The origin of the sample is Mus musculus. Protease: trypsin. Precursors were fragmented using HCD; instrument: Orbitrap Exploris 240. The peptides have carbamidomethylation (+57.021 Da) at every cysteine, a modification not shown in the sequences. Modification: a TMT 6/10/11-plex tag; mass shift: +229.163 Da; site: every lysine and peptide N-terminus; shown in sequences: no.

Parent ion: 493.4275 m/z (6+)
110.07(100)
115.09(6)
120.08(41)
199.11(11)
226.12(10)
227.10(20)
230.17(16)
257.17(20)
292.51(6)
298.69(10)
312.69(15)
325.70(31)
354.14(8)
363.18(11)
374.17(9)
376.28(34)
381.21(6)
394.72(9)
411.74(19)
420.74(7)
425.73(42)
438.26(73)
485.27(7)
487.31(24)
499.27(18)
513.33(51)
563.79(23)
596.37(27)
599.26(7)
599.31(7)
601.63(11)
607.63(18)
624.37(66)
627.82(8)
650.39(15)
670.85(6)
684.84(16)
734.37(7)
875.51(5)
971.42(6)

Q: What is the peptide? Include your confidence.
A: LSGHPEFEAGNVHTDFIPQHHK (near certain, 99%)

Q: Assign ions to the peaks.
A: 110.07 Imm-H | 120.08 Imm-F | 199.11 internal PE-CO | 226.12 internal PQ | 227.10 internal PE | 230.17 cleaved tag | 257.17 y2 2+ | 292.51 y5 3+ | 312.69 b4 2+ | 325.70 y3 2+ | 354.14 internal HTD | 363.18 internal PQH | 374.17 internal PEF | 376.28 y1 | 381.21 y4-NH3 2+ | 425.73 b6 2+ | 438.26 y5 2+ | 487.31 b3 | 499.27 b7 2+ | 513.33 y2 | 563.79 b8 2+ | 596.37 a4 | 599.31 b9 2+ | 607.63 b15 3+ | 624.37 b4 | 627.82 b10 2+ | 650.39 y3 | 684.84 b11 2+ | 734.37 b12 2+ | 875.51 y5

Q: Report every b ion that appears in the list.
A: b3, b4, b6, b7, b8, b9, b10, b11, b12 and b15.

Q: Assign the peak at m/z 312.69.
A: The peak at m/z 312.69 is b4 2+: the first 4 residues (LSGH), charge 2+.